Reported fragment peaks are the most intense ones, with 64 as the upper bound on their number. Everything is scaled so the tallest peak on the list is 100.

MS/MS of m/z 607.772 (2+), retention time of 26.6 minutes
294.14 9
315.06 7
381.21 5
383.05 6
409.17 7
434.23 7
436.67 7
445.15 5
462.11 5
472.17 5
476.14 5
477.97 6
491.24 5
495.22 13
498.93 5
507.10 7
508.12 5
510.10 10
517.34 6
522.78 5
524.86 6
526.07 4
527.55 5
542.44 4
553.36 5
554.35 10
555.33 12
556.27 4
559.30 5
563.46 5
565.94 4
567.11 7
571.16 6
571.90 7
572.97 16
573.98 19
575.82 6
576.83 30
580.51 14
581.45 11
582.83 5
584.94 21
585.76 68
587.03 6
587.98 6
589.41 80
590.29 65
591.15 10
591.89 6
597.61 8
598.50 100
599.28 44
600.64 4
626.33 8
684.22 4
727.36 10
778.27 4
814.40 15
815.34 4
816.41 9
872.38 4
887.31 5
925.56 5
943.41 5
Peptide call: EAAESTMNAYK, confident, 99%
Elemental formula: C50H79N13O20S
Bond coverage: 6 of 10
Order not fixed by the main ion series: E1-A3, A9-K11
Annotation:
| m/z | ion |
|---|---|
| 598.50 | prec-H2O^2+ |
| 589.41 | b6 |
| 814.40 | y7 |
| 495.22 | y4 |
| 727.36 | y6 |
| 816.41 | b8-H2O |
| 626.33 | y5 |
| 571.16 | b6-H2O |
| 943.41 | y8 |
| 381.21 | y3 |
| 887.31 | b9-H2O |
| 815.34 | y7 isotope |

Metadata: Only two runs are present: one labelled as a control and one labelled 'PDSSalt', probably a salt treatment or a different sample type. Proteins were cut into peptides with trypsin. These are CID spectra. Low-resolution MS/MS; allow 0.5 m/z on fragment masses.